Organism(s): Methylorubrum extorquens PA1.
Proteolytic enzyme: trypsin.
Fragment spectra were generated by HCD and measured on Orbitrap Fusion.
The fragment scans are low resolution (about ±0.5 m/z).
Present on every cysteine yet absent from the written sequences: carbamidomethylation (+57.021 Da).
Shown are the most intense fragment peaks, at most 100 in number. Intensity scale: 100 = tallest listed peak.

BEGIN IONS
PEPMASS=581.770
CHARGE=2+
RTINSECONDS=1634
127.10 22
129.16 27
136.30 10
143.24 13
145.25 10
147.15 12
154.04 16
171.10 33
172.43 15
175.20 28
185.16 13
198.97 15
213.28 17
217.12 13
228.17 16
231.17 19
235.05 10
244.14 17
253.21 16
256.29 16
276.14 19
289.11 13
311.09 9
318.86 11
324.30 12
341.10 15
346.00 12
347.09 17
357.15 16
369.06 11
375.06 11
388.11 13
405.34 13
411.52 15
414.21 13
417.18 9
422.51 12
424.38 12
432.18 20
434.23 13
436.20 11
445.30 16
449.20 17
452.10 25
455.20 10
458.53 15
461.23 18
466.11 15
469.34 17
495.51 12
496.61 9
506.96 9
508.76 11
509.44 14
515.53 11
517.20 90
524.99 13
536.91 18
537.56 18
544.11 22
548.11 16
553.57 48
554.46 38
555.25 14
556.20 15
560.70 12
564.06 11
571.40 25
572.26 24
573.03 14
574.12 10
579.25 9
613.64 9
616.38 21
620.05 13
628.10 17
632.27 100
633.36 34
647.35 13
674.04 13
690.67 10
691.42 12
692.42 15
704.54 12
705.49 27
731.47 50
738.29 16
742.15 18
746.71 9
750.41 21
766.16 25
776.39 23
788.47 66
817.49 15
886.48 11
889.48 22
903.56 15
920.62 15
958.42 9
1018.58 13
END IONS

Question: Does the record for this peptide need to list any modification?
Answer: Nope.

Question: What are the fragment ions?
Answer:
- 127.10: b2-18
- 175.20: y1
- 357.15: b4-18
- 414.21: b5-18
- 432.18: b5
- 517.20: y5
- 553.57: y11(2+)
- 632.27: y6
- 633.36: y6 13C
- 731.47: y7
- 788.47: y8
- 889.48: y9
- 1018.58: y10

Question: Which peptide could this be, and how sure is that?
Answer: GSETGVDGIGDR (99%)

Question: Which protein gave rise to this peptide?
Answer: Long-chain-fatty-acid--CoA ligase (BK022_19075, A0A1S1P2B6), residues 82 to 93 (not unique: other genes encoding it, 1).